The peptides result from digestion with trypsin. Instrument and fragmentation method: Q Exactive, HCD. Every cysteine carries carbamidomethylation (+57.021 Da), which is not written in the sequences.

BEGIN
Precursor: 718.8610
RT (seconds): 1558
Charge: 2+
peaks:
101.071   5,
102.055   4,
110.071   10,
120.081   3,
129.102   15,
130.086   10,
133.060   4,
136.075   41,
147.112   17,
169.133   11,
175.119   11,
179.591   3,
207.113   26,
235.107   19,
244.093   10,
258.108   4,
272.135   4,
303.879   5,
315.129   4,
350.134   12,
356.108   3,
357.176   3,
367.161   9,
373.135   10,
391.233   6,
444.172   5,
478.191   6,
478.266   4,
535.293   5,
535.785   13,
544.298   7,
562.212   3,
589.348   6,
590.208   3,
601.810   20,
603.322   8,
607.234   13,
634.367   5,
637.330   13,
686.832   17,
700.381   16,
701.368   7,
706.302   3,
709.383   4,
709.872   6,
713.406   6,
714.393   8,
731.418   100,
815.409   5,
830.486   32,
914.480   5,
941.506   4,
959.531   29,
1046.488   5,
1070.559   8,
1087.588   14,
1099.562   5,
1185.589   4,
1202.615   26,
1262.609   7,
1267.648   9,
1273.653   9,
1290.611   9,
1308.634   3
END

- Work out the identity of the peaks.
  731.418 y6
136.075 imm. Y
830.486 y7
959.531 y8
1202.615 y10
207.113 a2
601.810 y10++
235.107 b2
147.112 y1
129.102 y1-H2O
1087.588 y9
637.330 y11++
607.234 b5
535.785 y9-NH3++
350.134 b3
244.093 internal DQ
373.135 internal DQE
130.086 y1-NH3
1273.653 y11
1290.611 b11
714.393 y6-NH3
1070.559 y9-NH3
544.298 y9++
1262.609 a11
478.191 b4
391.233 y3
713.406 y6-H2O
634.367 y5
101.071 imm. Q
444.172 internal ADQE
1046.488 b9
535.293 y9-H2O++
258.108 internal QE
315.129 internal ADQ
1185.589 y10-NH3
102.055 imm. E
478.266 y4
590.208 b5-NH3
120.081 imm. F
357.176 internal QEV
706.302 b6

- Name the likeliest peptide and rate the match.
  YADQEVPRSPFK, firm

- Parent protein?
  Filamin-C (FLNC, Q14315), residues 1519 to 1530.

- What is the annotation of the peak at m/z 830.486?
  m/z 830.486 corresponds to y7, i.e. the last 7 residues (VPRSPFK), charge 1+.

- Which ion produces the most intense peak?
  m/z 731.418 corresponds to y6, i.e. the last 6 residues (PRSPFK), charge 1+.